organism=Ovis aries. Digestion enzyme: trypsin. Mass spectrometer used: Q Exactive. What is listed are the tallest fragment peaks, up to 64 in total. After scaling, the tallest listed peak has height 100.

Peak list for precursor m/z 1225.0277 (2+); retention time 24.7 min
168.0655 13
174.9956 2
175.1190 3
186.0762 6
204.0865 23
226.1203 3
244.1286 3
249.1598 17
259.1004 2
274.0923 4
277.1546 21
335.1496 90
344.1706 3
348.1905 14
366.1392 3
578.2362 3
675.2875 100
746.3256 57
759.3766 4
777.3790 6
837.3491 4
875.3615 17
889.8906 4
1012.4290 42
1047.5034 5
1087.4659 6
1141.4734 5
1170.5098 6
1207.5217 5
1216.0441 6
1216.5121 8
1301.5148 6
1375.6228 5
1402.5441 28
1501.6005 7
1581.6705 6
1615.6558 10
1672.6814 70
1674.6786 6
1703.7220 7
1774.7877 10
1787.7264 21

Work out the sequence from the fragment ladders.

Neutral mass 2448.041 Da (precursor m/z 1225.0277, 2+).

Series: y; read from: C-terminus; start: water plus a proton (19.018):
y1 175.1190: +156.1012 = R
y2 335.1496: +160.0306 = C(+57.02)
y(n) 578.2362: +243.0866 = tentatively D + Q, or E + N, or G + W, order unknown
y(n) 675.2875: +97.0513 = P
y(n) 746.3256: +71.0381 = A
y(n) 875.3615: +129.0359 = E
y(n) 1012.4290: +137.0675 = H
y(n) 1141.4734: +129.0444 = E
y(n) 1301.5148: +160.0414 = C(+57.02)
y(n) 1402.5441: +101.0293 = T
y(n) 1501.6005: +99.0564 = V
y(n) 1615.6558: +114.0553 = N
y(n) 1672.6814: +57.0256 = G
y(n) 1787.7264: +115.0450 = D
Between the last y ion and the whole peptide (MH+): 661.32 = a gap, left open

Start at 1.007 (a proton) and follow the b series from the N-terminus:
b2 277.1546: +276.1473 = tentatively L/I + Y, order unknown
b3 348.1905: +71.0359 = A
b(n) 777.3790: +429.1885 = a gap, left open
b(n) 1047.5034: +270.1244 = tentatively N + R, order unknown
b(n) 1703.7220: +656.2186 = a gap, left open

From b 348.1905, y 1787.7264 and the neutral mass: 314.14 = tentatively Q + W, order unknown

That gives {276.1473}A{314.14}DGNVTC[+57.0215]EHEAP{243.0866}C[+57.0215]R; these steps do not settle the rest.

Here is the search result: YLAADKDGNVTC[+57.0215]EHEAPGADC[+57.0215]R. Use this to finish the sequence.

- YL: calculated 276.147, observed 276.1473
- ADK: calculated 314.159, observed 314.14
- GAD: calculated 243.086, observed 243.0866
Its calculated mass is 2448.043 Da, and the precursor gives 2448.041.

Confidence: 99%
Ions assigned:
y1+	175.1190
internal APG	226.1203
internal DK	244.1286
a2+	249.1598
b2+	277.1546
y2+	335.1496
b3+	348.1905
y5+	578.2362
y6+	675.2875
y7+	746.3256
b7-H2O+	759.3766
b7+	777.3790
y8+	875.3615
y9+	1012.4290
b10+	1047.5034
y10+	1141.4734
prec-NH3++	1216.5121
y11+	1301.5148
y12+	1402.5441
y13+	1501.6005
y14+	1615.6558
y15+	1672.6814
b15+	1703.7220
b16+	1774.7877
y16+	1787.7264